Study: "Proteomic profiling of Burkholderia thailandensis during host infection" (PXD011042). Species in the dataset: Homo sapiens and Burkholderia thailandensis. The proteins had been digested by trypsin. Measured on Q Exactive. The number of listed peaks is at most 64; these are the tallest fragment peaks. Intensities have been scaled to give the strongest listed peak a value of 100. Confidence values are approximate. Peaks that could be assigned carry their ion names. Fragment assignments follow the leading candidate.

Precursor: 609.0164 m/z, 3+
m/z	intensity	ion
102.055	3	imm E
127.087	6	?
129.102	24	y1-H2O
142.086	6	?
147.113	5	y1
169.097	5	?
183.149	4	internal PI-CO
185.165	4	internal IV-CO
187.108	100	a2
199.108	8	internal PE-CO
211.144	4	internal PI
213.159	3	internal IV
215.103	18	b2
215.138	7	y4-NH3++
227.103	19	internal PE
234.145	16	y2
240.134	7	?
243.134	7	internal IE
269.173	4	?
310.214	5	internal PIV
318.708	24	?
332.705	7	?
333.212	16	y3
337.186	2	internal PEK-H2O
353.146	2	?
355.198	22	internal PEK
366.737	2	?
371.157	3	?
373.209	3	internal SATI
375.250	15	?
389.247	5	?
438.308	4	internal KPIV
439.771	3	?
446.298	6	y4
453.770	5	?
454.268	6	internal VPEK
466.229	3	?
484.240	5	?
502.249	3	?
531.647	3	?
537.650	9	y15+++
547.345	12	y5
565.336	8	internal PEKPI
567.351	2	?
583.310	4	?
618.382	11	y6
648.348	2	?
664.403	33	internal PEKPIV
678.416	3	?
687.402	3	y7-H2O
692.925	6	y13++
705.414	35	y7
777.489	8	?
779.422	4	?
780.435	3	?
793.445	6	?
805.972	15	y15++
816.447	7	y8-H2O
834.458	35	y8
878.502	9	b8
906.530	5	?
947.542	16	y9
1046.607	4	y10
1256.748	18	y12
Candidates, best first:
  DVPEKPIVIESATIVSK, 99%
Mods: none
Error: +1.6 ppm
Explained intensity: 78%
Bonds covered: 13 of 16
From protein: Peptidyl-prolyl cis-trans isomerase (C7S16_1275, A0AAW9D422)
Organism: Burkholderia thailandensis
Measured neutral mass: 1824.027 Da
Order taken from the database: D1-V2, P3-E4, P6-I7